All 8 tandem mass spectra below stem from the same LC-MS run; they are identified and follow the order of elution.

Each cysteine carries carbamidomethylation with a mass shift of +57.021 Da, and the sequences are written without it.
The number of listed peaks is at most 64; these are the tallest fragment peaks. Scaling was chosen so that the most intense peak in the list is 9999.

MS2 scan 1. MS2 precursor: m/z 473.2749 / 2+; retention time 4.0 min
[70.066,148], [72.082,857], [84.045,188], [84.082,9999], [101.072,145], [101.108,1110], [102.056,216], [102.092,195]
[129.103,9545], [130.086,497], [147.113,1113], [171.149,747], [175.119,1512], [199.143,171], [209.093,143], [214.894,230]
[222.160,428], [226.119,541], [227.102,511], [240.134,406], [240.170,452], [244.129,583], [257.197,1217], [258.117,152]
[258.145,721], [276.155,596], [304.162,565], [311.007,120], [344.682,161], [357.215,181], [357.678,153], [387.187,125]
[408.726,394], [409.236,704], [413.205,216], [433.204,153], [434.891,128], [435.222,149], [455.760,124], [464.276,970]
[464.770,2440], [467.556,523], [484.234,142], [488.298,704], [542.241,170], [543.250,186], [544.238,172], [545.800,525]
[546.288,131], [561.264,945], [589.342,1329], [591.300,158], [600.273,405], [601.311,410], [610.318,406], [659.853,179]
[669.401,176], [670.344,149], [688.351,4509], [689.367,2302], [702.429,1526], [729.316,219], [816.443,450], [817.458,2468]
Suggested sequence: KDLTANKR, probability 0.90 or KKPSVEEK as its M+1 isotope, probability 0.10
More than one peptide fits the precursor and some of the fragments.
Formula: C39H72N14O13
Monoisotopic mass: 944.5403 Da
Error: -5.4 ppm
Stretches of unproven order: A5-K7
What each peak is for the leading candidate: 84.08 (immonium K-NH3), 101.11 (a1), 175.12 (y1), 226.12 (b2-H2O), 227.10 (b2-NH3), 244.13 (b2), 357.22 (b3), 409.24 (y7(2+)), 464.28 (p-H2O(2+)), 464.77 (p-NH3(2+)), 488.30 (y4), 589.34 (y5), 702.43 (y6), 817.46 (y7)

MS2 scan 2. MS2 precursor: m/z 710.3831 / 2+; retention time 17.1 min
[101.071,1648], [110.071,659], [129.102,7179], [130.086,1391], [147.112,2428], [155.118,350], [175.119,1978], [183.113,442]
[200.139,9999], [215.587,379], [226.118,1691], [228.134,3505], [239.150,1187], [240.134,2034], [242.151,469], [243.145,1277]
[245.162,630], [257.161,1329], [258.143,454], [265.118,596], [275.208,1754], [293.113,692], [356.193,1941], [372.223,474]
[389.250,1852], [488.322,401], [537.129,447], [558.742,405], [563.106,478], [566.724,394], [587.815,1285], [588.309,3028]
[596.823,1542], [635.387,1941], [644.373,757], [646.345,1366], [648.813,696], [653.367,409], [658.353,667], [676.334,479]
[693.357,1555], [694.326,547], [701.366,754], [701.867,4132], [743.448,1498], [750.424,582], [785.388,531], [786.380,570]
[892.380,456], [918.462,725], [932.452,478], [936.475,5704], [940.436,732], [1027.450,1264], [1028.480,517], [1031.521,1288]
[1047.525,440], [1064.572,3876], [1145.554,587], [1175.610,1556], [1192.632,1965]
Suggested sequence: NIQKGEDFVNKK, probability 0.99
Formula: C62H102N18O20
Monoisotopic mass: 1418.7518 Da
Error: -0.1 ppm
Stretches of unproven order: G5-E6
What each peak is: 101.07 (immonium Q), 129.10 (y1-H2O), 130.09 (y1-NH3), 147.11 (y1), 200.14 (a2), 228.13 (b2), 242.15 (internal IQ), 243.15 (internal NK), 257.16 (internal QK), 275.21 (y2), 356.19 (b3), 372.22 (y3-NH3), 389.25 (y3), 488.32 (y4), 587.82 (y10-H2O(2+)), 588.31 (y10-NH3(2+)), 596.82 (y10(2+)), 635.39 (y5), 653.37 (y11(2+)), 701.37 (p-H2O(2+)), 701.87 (p-NH3(2+)), 750.42 (y6), 785.39 (b7), 918.46 (y8-H2O), 932.45 (b8), 936.48 (y8), 1031.52 (b9), 1064.57 (y9), 1145.55 (b10), 1175.61 (y10-NH3), 1192.63 (y10)

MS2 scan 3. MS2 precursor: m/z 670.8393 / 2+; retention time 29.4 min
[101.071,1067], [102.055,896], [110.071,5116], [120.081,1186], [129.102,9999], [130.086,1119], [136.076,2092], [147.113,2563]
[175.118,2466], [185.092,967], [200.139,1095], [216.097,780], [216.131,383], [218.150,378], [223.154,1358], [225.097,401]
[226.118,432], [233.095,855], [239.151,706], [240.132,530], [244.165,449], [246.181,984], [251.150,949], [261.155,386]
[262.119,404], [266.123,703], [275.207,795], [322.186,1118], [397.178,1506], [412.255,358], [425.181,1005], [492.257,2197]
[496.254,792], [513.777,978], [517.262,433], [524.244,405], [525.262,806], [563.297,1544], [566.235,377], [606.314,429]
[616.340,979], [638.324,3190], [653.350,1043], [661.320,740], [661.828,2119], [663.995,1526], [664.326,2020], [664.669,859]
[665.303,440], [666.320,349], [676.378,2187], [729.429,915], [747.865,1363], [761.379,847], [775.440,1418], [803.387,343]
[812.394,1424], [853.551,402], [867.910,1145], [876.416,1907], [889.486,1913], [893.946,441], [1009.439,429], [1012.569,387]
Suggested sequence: EANHNVLAPYGR, probability 0.99
Formula: C58H89N19O18
Monoisotopic mass: 1339.6633 Da
Error: +0.6 ppm
Stretches of unproven order: A2-N3, P9-G11
What each peak is: 102.06 (a1), 110.07 (immonium H), 136.08 (immonium Y), 175.12 (y1), 492.26 (y4), 513.78 (y9(2+)), 563.30 (y5), 566.24 (b5), 606.31 (y11(2+)), 661.83 (p-H2O(2+)), 665.30 (b6), 676.38 (y6), 775.44 (y7), 889.49 (y8)

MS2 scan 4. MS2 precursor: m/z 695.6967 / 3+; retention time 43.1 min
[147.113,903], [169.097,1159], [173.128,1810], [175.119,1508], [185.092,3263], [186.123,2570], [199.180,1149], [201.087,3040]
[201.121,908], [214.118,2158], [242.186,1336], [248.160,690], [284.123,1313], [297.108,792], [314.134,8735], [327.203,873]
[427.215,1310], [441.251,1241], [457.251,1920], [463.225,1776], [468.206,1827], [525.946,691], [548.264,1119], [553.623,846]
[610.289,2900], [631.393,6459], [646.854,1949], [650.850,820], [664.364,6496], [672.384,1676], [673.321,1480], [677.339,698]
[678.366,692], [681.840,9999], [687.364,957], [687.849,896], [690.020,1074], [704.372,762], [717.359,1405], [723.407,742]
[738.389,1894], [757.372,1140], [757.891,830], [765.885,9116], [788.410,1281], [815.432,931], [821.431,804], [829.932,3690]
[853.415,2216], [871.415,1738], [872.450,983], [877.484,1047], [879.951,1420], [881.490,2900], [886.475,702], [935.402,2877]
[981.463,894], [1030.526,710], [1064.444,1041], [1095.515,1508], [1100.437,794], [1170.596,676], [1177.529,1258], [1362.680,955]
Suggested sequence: (ac)-AAEIKPAPGINQDKFSSNR, probability 0.99
Formula: C90H145N27O30
Monoisotopic mass: 2084.0651 Da
Error: +1.5 ppm
Stretches of unproven order: A1-A2, P8-G9, N11-Q12, S16-N18
What each peak is: 169.10 (internal PA), 175.12 (y1), 185.09 (b2), 201.09 (internal AE), 242.19 (internal IK), 314.13 (b3), 427.22 (b4), 463.23 (y4), 548.26 (y9(2+)), 610.29 (y5), 673.32 (y12-NH3(2+)), 681.84 (y12(2+)), 690.02 (p-NH3(3+)), 717.36 (y13(2+)), 723.41 (b7), 738.39 (y6), 757.37 (y14-NH3(2+)), 765.89 (y14(2+)), 829.93 (y15(2+)), 853.42 (y7), 877.48 (b9), 886.48 (y16(2+)), 1095.52 (y9), 1362.68 (y12)

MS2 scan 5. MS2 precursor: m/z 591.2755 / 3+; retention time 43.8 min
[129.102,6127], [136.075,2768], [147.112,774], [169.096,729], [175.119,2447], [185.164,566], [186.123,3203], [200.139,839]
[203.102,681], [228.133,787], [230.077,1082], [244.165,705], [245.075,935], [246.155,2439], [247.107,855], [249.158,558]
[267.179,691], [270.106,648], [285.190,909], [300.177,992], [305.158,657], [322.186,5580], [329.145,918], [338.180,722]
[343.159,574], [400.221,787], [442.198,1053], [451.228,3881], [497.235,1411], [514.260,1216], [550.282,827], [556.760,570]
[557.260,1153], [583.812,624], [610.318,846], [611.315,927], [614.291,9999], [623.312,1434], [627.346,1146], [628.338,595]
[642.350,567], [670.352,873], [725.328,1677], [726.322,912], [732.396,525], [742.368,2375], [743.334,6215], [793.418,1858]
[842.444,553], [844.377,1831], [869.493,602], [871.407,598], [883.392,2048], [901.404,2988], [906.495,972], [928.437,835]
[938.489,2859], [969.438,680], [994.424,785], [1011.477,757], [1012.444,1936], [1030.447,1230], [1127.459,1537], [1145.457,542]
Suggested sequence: GKVDNLDEGTEYEFR, probability 0.99
Formula: C76H114N20O29
Monoisotopic mass: 1770.8061 Da
Error: -0.8 ppm
Stretches of unproven order: G1-K2
What each peak is: 136.08 (immonium Y), 169.10 (b2-NH3), 175.12 (y1), 186.12 (b2), 200.14 (internal NL-CO), 228.13 (internal NL), 230.08 (internal DN), 245.08 (internal DE), 267.18 (b3-H2O), 285.19 (b3), 305.16 (y2-NH3), 322.19 (y2), 329.15 (internal VDN), 343.16 (internal DNL), 400.22 (b4), 442.20 (y7-H2O(2+)), 451.23 (y3), 497.24 (b5-NH3), 514.26 (b5), 610.32 (b6-NH3), 614.29 (y4), 627.35 (b6), 725.33 (y5-H2O), 742.37 (b7), 743.33 (y5), 844.38 (y6), 871.41 (b8), 883.39 (y7-H2O), 901.40 (y7), 928.44 (b9), 1011.48 (b10-H2O), 1012.44 (b10-NH3), 1030.45 (y8), 1127.46 (y9-H2O), 1145.46 (y9)

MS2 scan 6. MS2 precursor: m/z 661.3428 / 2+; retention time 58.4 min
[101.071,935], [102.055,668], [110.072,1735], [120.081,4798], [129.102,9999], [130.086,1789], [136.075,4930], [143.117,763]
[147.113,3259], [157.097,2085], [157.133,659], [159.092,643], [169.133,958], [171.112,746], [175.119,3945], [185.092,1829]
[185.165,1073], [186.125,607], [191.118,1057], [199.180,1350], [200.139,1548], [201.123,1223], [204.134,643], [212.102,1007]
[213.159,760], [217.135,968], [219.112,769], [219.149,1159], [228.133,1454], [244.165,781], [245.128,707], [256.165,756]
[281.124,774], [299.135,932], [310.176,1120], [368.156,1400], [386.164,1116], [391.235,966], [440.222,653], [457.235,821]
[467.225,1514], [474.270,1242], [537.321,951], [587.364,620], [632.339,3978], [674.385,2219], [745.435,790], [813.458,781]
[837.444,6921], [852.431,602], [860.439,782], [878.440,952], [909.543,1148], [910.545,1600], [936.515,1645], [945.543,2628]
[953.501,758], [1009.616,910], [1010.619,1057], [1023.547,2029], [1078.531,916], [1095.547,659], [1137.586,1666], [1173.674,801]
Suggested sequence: SPNSVYSLALDR, probability 0.99
Formula: C57H92N16O20
Monoisotopic mass: 1320.6674 Da
Error: +2.8 ppm
Stretches of unproven order: S1-P2, S7-L8, A9-D11
What each peak is: 136.08 (immonium Y), 157.10 (a2), 175.12 (y1), 185.09 (b2), 281.12 (b3-H2O), 299.14 (b3), 368.16 (b4-H2O), 386.16 (b4), 457.24 (y4-NH3), 467.23 (b5-H2O), 474.27 (y4), 674.39 (y6), 837.44 (y7), 936.52 (y8), 1023.55 (y9), 1137.59 (y10)

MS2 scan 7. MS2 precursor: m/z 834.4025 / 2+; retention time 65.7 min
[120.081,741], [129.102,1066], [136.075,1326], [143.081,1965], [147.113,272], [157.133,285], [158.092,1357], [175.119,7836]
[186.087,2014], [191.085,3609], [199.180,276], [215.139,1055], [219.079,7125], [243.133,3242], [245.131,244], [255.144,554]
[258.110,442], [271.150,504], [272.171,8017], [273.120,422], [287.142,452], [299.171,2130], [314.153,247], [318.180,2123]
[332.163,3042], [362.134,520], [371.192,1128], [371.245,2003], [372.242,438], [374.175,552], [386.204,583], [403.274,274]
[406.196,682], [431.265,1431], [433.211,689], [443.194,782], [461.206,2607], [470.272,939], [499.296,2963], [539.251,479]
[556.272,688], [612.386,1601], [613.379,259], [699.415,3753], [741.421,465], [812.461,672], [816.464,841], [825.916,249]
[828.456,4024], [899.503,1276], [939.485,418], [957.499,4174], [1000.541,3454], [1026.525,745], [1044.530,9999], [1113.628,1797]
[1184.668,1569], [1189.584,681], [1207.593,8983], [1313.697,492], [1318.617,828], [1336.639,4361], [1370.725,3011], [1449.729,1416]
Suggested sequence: SMLEYSEESIQVPR, probability 0.99
Formula: C71H114N18O26S
Monoisotopic mass: 1666.7872 Da
Error: +1.9 ppm
Stretches of unproven order: S1-M2, Q11-V12
What each peak is: 136.08 (immonium Y), 158.09 (y1-NH3), 175.12 (y1), 191.09 (a2), 215.14 (internal LE-CO), 219.08 (b2), 243.13 (internal LE), 245.13 (internal ML), 255.14 (y2-NH3), 272.17 (y2), 314.15 (b3-H2O), 332.16 (b3), 374.18 (internal MLE), 406.20 (internal LEY), 433.21 (a4), 443.19 (b4-H2O), 461.21 (b4), 499.30 (y4), 612.39 (y5), 699.42 (y6), 828.46 (y7), 939.49 (y8-H2O), 957.50 (y8), 1026.53 (y9-H2O), 1044.53 (y9), 1189.58 (y10-H2O), 1207.59 (y10), 1318.62 (y11-H2O), 1336.64 (y11), 1449.73 (y12)
Likely interfering peptide: NAIGEAITSATAVVHSK, charge 2, m/z 834.95; its peaks: 147.11 (y1), 186.09 (b2), 299.17 (b3), 470.27 (y4), 556.27 (b6), 741.42 (y7), 812.46 (y8), 1000.54 (y10), 1113.63 (y11), 1184.67 (y12), 1313.70 (y13), 1370.73 (y14)

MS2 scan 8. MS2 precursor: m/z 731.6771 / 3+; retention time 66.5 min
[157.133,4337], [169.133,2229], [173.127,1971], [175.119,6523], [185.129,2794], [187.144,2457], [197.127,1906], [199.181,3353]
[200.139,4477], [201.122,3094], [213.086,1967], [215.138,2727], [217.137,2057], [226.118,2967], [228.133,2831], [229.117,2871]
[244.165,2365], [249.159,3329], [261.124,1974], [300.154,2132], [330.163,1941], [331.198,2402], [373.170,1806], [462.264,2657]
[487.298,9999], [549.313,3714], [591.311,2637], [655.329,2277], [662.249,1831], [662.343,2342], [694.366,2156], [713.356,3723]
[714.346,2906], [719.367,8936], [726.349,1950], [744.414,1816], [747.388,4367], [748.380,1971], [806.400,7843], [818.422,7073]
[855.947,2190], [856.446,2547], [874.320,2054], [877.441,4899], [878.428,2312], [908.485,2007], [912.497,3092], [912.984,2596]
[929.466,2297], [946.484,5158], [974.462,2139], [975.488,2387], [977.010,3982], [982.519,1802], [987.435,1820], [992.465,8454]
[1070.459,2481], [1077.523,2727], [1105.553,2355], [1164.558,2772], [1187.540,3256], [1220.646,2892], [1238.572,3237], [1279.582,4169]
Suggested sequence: LMECQPDITIDASGAESSIR, probability 0.99
Formula: C89H149N25O35S2
Monoisotopic mass: 2192.0089 Da
Error: +0.2 ppm
Stretches of unproven order: L1-I8, S17-I19
What each peak is: 175.12 (y1), 217.14 (a2), 300.15 (internal IDA), 462.26 (y4), 591.31 (y5), 655.33 (internal PDITID), 662.34 (y6), 719.37 (y7), 806.40 (y8), 877.44 (y9), 974.46 (y10-H2O), 987.44 (b8), 992.47 (y10), 1070.46 (b9-H2O), 1105.55 (y11)

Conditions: The sample analysed here came from Nasonia vitripennis. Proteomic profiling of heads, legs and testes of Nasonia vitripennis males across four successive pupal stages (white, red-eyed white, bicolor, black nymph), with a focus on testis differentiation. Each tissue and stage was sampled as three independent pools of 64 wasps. Proteins were cut into peptides with trypsin. Source instrument: Q Exactive HF.